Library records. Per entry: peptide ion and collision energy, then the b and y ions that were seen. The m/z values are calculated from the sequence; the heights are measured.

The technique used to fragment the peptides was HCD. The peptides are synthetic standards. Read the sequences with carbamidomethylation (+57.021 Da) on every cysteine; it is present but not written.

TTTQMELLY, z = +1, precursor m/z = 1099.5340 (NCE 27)
203.103:0.17 b2,304.150:0.07 b3,432.209:0.34 b4,563.249:0.48 b5,692.292:0.95 b6,796.391:0.08 y6,805.376:1.00 b7

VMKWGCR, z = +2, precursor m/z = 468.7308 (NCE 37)
175.119:0.33 y1,353.676:0.09 y5^2,392.171:0.35 y3,578.250:1.00 y4,706.345:0.52 y5,837.386:0.12 y6

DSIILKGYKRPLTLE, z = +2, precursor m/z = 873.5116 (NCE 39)
148.060:0.08 y1,203.066:0.24 b2,261.145:0.07 y2,316.150:0.80 b3,362.192:0.03 y3,429.234:0.24 b4,538.809:0.02 y9^2,542.318:0.01 b5,572.329:0.09 y5,602.856:0.09 y10^2
659.398:0.04 y11^2,670.413:0.02 b6,715.940:0.02 y12^2,727.435:0.04 b7,728.430:0.12 y6,772.482:0.04 y13^2,856.525:0.12 y7,1019.588:0.13 y8,1076.610:1.00 y9,1204.705:0.52 y10
1317.789:0.35 y11,1430.873:0.07 y12

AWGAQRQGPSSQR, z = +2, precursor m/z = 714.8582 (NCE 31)
175.119:1.00 y1,258.124:0.49 b2,315.145:0.44 b3,574.294:0.36 y5,631.316:0.48 y6,670.342:0.37 b6,759.374:0.29 y7,855.422:0.26 b8,1039.507:0.32 b10,1254.597:0.25 b12

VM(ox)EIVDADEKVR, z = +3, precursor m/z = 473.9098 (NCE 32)
175.119:0.23 y1,201.645:0.01 y3^2,247.111:0.20 b2,266.166:0.17 y4^2,274.187:0.20 y2,323.680:0.10 y5^2,359.198:0.39 y6^2,376.154:0.19 b3,402.282:0.24 y3,416.712:0.29 y7^2
466.246:0.50 y8^2,489.238:0.14 b4,522.788:0.18 y9^2,531.325:0.36 y4,587.309:0.20 y10^2,646.352:0.34 y5,660.827:0.15 y11^2,717.389:0.41 y6,832.416:1.00 y7,931.484:0.91 y8
1044.568:0.13 y9

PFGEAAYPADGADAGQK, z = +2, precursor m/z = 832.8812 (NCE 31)
147.113:0.04 y1,245.128:0.21 b2,275.171:0.02 y2,302.150:0.16 b3,332.193:0.06 y3,431.193:0.37 b4,465.220:0.02 y10^2,502.230:0.17 b5,518.257:0.08 y5,546.751:0.01 y11^2
573.267:0.29 b6,589.294:0.03 y6,646.315:0.23 y7,736.330:0.14 b7,761.342:0.09 y8,832.380:0.15 y9,833.383:0.18 b8,904.420:0.01 b9,929.432:1.00 y10,1019.447:0.01 b10
1092.496:0.25 y11,1163.533:0.15 y12,1234.570:0.11 y13,1262.532:0.01 b13,1363.612:0.02 y14,1420.634:0.10 y15,1567.702:0.02 y16

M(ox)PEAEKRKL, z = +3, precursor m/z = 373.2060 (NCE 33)
132.102:0.28 y1,272.700:0.42 y4^2,372.740:0.44 y6^2,416.298:0.45 y3,485.788:0.87 y8^2,544.393:0.57 y4,673.436:0.58 y5,744.473:1.00 y6,873.515:0.81 y7

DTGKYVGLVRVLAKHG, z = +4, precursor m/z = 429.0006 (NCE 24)
213.098:0.15 y2,217.082:0.13 b2,293.856:0.01 y8^3,331.550:0.04 y9^3,332.669:0.01 b6^2,341.193:0.01 y3,350.557:0.09 y10^3,361.179:0.01 b7^2,383.580:0.02 y11^3,390.746:0.02 y7^2
402.198:0.05 b4,412.230:0.02 y4,437.935:0.01 y12^3,440.280:0.22 y8^2,480.633:0.02 y13^3,496.822:0.14 y9^2,499.640:0.93 y14^3,525.333:1.00 y10^2,533.323:0.18 y15^3,545.306:0.01 b10^2
565.262:0.18 b5,574.867:0.12 y11^2,594.840:0.01 b11^2,656.398:0.23 y12^2,664.330:0.03 b6,721.352:0.04 b7

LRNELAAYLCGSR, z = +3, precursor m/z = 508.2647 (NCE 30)
175.119:0.08 y1,240.105:0.05 y4^2,257.143:0.03 b4^2,262.151:0.03 y2,270.192:0.01 b2,296.647:0.09 y5^2,313.685:0.03 b5^2,319.172:0.24 y3,349.203:0.03 b6^2,378.179:0.06 y6^2
384.235:0.01 b3,384.722:0.03 b7^2,466.253:0.03 b8^2,479.203:1.00 y4,513.278:0.21 b4,592.287:0.71 y5,626.362:0.15 b5,697.399:0.32 b6,705.351:0.03 y12^2,755.350:0.34 y6
768.436:0.59 b7,826.388:0.22 y7,897.425:0.10 y8,931.500:0.30 b8,1044.584:0.04 b9

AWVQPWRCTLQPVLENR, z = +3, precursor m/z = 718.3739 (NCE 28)
175.119:0.04 y1,258.124:0.71 b2,289.162:0.06 y2,357.192:0.16 b3,364.208:0.16 y6^2,418.204:0.04 y3,485.251:0.03 b4,531.289:0.12 y4,593.285:0.04 b9^2,630.357:0.05 y5
649.827:0.02 b10^2,693.370:0.04 y11^2,713.856:0.03 b11^2,727.410:0.78 y6,786.409:0.06 y12^2,834.936:1.00 y13^2,855.468:0.15 y7,868.459:0.01 b14^2,898.965:0.34 y14^2,924.484:0.01 b7
948.499:0.39 y15^2,1041.539:0.01 y16^2,1185.562:0.03 b9,1229.631:0.02 y10,1298.646:0.07 b10,1426.705:0.06 b11

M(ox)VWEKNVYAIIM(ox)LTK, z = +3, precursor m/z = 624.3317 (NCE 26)
147.113:0.08 y1,247.111:0.19 b2,248.160:0.07 y2,311.186:0.02 y5^2,361.245:0.06 y3,367.728:0.11 y6^2,402.689:0.11 b6^2,403.246:0.06 y7^2,433.190:0.11 b3,452.223:0.19 b7^2
484.778:0.11 y8^2,508.280:0.15 y4,533.755:0.07 b8^2,562.233:0.06 b4,569.273:0.16 b9^2,621.364:0.61 y5,625.816:0.06 b10^2,655.381:0.08 y11^2,690.328:0.10 b5,719.902:0.08 y12^2
734.448:0.60 y6,804.371:0.40 b6,805.485:1.00 y7,812.942:0.63 y13^2,862.476:0.07 y14^2,903.439:0.61 b7,968.549:0.51 y8,1066.503:0.07 b8,1137.540:0.14 b9,1181.660:0.03 y10

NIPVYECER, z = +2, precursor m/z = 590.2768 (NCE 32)
175.119:0.05 y1,228.134:0.10 b2,304.162:0.01 y2,325.187:0.01 b3,378.653:0.01 y5^2,428.187:0.01 y6^2,464.192:0.07 y3,476.713:0.35 y7^2,533.255:0.01 y8^2,593.235:0.09 y4
756.298:0.63 y5,855.367:0.19 y6,952.419:1.00 y7

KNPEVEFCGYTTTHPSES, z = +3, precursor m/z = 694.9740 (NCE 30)
106.050:0.23 y1,235.092:0.07 y2,243.145:0.22 b2,349.179:0.09 b6^2,419.177:0.65 y4,422.714:0.10 b7^2,469.241:0.24 b4,531.240:0.12 b9^2,556.236:0.17 y5,568.309:0.38 b5
657.284:0.24 y6,697.352:0.92 b6,758.332:0.52 y7,844.420:0.51 b7,859.379:1.00 y8,1004.451:0.16 b8,1022.443:0.13 y9,1061.472:0.56 b9,1079.464:0.54 y10,1224.535:0.10 b10

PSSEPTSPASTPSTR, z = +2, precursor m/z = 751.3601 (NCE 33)
175.119:0.05 y1,185.092:0.19 b2,272.124:0.14 b3,276.167:0.01 y2,363.199:0.01 y3,401.167:0.41 b4,408.714:0.05 y8^2,452.230:0.03 y9^2,460.251:0.15 y4,498.219:0.03 b5
551.280:0.21 y11^2,561.299:0.06 y5,599.267:0.02 b6,648.331:0.07 y6,686.299:0.04 b7,719.368:0.05 y7,816.421:0.61 y8,854.389:0.01 b9,903.453:0.19 y9,1004.501:0.13 y10
1042.469:0.01 b11,1101.553:1.00 y11,1230.596:0.06 y12,1317.628:0.10 y13,1404.660:0.09 y14